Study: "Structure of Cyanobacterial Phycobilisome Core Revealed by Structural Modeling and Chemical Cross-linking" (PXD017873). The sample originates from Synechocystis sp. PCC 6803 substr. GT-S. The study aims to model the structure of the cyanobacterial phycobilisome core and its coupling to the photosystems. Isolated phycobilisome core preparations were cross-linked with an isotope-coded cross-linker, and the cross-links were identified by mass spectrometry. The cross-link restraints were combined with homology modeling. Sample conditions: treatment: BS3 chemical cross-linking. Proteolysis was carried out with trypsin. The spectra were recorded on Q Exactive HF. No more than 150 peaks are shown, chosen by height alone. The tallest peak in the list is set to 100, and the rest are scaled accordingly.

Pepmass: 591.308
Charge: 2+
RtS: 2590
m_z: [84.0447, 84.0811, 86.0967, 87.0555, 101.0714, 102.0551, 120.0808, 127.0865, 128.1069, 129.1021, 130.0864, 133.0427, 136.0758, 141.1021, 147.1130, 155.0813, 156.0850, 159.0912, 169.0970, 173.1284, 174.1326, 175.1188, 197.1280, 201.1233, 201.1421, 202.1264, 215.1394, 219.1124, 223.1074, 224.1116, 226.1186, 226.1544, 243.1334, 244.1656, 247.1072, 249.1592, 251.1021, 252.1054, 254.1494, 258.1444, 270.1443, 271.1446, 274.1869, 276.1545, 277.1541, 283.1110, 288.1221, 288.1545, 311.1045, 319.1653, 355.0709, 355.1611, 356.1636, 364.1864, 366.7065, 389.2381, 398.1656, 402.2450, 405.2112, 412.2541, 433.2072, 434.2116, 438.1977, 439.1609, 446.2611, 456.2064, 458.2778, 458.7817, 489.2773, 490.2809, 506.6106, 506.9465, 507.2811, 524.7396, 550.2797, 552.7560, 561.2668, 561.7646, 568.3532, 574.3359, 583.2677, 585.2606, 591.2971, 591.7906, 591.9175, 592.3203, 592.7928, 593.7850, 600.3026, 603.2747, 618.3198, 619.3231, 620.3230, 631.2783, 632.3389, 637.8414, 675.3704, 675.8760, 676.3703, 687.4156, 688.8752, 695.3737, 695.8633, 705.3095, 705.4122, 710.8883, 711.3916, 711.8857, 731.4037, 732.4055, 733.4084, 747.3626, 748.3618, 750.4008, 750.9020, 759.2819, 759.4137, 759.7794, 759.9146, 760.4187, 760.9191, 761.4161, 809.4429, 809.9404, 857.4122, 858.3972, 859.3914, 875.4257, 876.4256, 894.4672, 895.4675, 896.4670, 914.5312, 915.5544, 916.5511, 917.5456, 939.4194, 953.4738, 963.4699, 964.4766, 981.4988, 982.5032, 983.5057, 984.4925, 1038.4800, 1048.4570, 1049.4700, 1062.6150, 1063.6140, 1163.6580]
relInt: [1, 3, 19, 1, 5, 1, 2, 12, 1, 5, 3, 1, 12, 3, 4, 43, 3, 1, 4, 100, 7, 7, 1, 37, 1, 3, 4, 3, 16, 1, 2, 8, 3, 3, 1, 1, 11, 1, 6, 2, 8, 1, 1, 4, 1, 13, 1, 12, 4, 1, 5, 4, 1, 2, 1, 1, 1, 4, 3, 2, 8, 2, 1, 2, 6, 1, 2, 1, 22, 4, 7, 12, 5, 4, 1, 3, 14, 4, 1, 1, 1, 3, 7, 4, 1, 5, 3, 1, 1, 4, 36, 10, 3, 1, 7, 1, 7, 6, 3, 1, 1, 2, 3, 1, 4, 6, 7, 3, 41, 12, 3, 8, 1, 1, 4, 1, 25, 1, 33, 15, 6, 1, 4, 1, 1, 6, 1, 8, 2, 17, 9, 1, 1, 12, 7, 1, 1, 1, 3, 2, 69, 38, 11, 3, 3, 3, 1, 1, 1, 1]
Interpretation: SISYLESQVR
Probability: 90%
Calculated monoisotopic mass: 1180.6088 Da | Protein match: Phycobiliprotein ApcE (apcE, Q55544) | Taxon: Synechocystis sp. | Measured neutral mass: 1180.601 Da | Cleavage: one end was not made by the enzyme | Order not shown by the fragments: S1-I2
Peak labels: 175.1188 (y1), 274.1869 (y2), 402.2450 (y3), 489.2773 (y4), 618.3198 (y5), 731.4037 (y6), 894.4672 (y7), 981.4988 (y8), 201.1233 (b2), 288.1545 (b3), 270.1443 (b3-H2O), 433.2072 (b4-H2O), 173.1284 (a2), 215.1394 (internal LE-CO), 223.1074 (internal SY-CO), 243.1334 (internal LE), 249.1592 (internal YL-CO), 251.1021 (internal SY), 277.1541 (internal YL), 364.1864 (internal ISY), 84.0447 (imm(E-H2O)), 86.0967 (imm(L/I)), 101.0714 (imm(Q)), 102.0551 (imm(E)), 136.0758 (imm(Y)), 174.1326 (a2+i), 202.1264 (b2+i), 224.1116 (internal SY-CO+i), 252.1054 (internal SY+i), 271.1446 (b3-H2O+i), 434.2116 (b4-H2O+i), 490.2809 (y4+i), 619.3231 (y5+i), 620.3230 (y5+2i), 732.4055 (y6+i), 733.4084 (y6+2i), 895.4675 (y7+i), 896.4670 (y7+2i), 982.5032 (y8+i), 983.5057 (y8+2i)